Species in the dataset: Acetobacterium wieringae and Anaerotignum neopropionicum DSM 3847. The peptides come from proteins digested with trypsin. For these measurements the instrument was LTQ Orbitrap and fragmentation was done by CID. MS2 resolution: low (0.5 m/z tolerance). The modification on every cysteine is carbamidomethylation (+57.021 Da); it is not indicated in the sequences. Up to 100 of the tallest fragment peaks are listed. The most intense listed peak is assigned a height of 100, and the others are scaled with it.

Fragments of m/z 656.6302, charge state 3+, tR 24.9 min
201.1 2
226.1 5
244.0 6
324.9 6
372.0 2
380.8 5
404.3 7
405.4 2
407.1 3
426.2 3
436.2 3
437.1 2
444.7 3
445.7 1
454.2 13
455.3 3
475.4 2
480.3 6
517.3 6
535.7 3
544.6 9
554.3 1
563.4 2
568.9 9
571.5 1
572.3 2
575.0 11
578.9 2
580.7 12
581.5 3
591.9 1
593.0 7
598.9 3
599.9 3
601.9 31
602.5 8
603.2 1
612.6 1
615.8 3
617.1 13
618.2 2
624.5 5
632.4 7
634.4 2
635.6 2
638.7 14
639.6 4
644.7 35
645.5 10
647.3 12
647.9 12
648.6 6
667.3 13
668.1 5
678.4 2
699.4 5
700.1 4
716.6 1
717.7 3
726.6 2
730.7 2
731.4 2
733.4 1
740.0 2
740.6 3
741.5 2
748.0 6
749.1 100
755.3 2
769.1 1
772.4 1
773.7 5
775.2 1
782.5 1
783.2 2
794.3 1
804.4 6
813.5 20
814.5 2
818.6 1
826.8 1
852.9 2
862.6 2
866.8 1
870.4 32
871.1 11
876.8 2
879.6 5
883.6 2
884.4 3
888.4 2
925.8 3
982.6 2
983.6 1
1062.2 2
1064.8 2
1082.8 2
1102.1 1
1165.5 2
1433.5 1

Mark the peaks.
380.8 y6^2, 404.3 y3, 405.4 y3+i, 454.2 b4-H2O, 480.3 y8^2, 517.3 y4, 544.6 y9^2, 575.0 y14-H2O^3 or y14-NH3^3, 580.7 y14^3, 601.9 y10^2, 632.4 y5, 667.3 y11^2, 726.6 b12^2, 749.1 y12^2, 813.5 y13^2, 870.4 y14^2

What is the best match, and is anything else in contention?
EVNEYMDQAQKDLNDR, high, 99%